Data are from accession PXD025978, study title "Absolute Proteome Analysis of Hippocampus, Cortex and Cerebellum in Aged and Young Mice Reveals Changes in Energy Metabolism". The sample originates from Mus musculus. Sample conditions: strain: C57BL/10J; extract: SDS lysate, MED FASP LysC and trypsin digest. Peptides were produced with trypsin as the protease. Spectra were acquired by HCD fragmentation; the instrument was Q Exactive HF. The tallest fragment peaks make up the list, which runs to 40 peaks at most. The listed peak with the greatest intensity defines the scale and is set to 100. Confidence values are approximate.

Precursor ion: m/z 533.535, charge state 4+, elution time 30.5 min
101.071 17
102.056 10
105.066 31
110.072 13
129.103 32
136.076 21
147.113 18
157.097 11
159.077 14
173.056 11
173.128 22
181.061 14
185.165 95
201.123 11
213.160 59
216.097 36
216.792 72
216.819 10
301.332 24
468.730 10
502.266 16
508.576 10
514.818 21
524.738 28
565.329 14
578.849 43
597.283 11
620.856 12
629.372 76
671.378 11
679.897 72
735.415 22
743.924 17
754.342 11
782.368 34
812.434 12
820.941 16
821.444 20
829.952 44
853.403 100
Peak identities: 101.071 Imm-Q, 129.103 y1-H2O, 147.113 y1, 216.097 b2, 514.818 y8^2+, 578.849 y9^2+, 620.856 y10-NH3^2+, 629.372 y10^2+, 671.378 y11-NH3^2+, 679.897 y11^2+, 735.415 y12-NH3^2+, 743.924 y12^2+, 820.941 y14-H2O^2+, 821.444 y14-NH3^2+, 829.952 y14^2+
Call: SQTGVGDQTTQNTRLQRLK
Est. probability: 90%
Modifications: none | Molecular formula: C86H151N31O32 | Bond coverage: 8 of 18 | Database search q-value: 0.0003 | From protein: Exocyst complex component 4 (Exoc4, O35382) | Location: 936-954 | Measured neutral mass: 2130.111 Da